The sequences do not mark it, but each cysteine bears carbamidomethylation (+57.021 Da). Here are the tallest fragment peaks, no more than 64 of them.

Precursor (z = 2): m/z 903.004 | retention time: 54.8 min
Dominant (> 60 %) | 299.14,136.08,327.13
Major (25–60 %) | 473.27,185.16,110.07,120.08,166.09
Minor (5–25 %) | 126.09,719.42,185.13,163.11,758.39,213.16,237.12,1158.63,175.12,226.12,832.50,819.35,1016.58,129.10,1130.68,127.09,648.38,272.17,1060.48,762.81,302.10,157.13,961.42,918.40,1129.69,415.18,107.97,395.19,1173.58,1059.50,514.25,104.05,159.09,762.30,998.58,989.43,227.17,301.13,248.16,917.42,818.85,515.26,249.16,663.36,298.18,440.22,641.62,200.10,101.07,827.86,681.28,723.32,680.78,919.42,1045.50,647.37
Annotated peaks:
166.09 → y1 +F
237.12 → y2 +A
647.37 → y6
327.13 → b2 +YY
440.22 → b3 +I
1158.63 → b10
299.14 → a2
298.18 → PSL internal
110.07 → immonium H
120.08 → immonium F
126.09 → immonium K(ac)-NH3
136.08 → immonium Y
Potential peptides:
1) YYIGGILK[Acetyl]HAPSLLAF (weak, 50%)
2) something else (weak, 50%)
Neutral mass: 1803.993 Da

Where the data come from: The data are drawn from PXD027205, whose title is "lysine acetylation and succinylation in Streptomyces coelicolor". The sample was taken from Streptomyces coelicolor. The sample: strain: M145; material: mycelium cells; medium: TSB with 50 mM glucose; time: log phase, 2 days. Protein cleavage by trypsin. Acquired on Q Exactive HF-X with HCD.